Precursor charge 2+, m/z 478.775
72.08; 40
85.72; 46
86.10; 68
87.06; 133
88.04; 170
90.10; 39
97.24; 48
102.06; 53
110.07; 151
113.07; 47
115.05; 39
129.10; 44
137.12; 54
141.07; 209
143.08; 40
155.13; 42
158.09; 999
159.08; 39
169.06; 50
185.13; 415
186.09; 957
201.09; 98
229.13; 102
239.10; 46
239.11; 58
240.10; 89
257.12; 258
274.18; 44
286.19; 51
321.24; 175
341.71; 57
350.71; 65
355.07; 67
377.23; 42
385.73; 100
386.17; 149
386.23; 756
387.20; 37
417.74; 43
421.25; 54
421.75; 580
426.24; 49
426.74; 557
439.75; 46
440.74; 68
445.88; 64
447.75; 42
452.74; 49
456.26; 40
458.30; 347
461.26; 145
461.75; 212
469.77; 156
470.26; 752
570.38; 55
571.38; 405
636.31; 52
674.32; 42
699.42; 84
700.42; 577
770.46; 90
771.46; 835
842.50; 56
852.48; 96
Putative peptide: NAAELHK(+8)R(+10), probability 99%
Molecular formula: C27[13C]12H67N9[15N]6O12
Calculated mass: 955.5318 Da
Explained intensity: 75%
Bonds covered: 7 of 7
Protein's organism: Drosophila melanogaster
Precursor neutral mass: 955.535 Da
Residues the ladder does not order: none
Interpreted peaks:
86.10 → immonium L/I
87.06 → a1
102.06 → immonium E
110.07 → immonium H
143.08 → int(AA)
158.09 → a2
169.06 → b2-NH3
185.13 → y1
186.09 → b2
201.09 → int(AE)
229.13 → a3
239.11 → b3-H2O
240.10 → b3-NH3
257.12 → b3
274.18 → int(HK(+8))
286.19 → y4++
321.24 → y2
341.71 → y5-H2O++
350.71 → y5++
377.23 → y6-H2O++
386.17 → b4
386.23 → y6++
421.75 → y7++
458.30 → y3
469.77 → prec-H2O++
470.26 → prec-NH3++
571.38 → y4
636.31 → b6
700.42 → y5
771.46 → y6
842.50 → y7

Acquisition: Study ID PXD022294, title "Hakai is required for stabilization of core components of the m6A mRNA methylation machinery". Material from Drosophila melanogaster was analysed. The sample: strain: S2R+; material: cells; silac mix: Hakai knockdown (heavy) vs lacZ control knockdown (light), forward. Proteolytic enzyme: trypsin. For these measurements the instrument was Q Exactive Plus and fragmentation was done by HCD.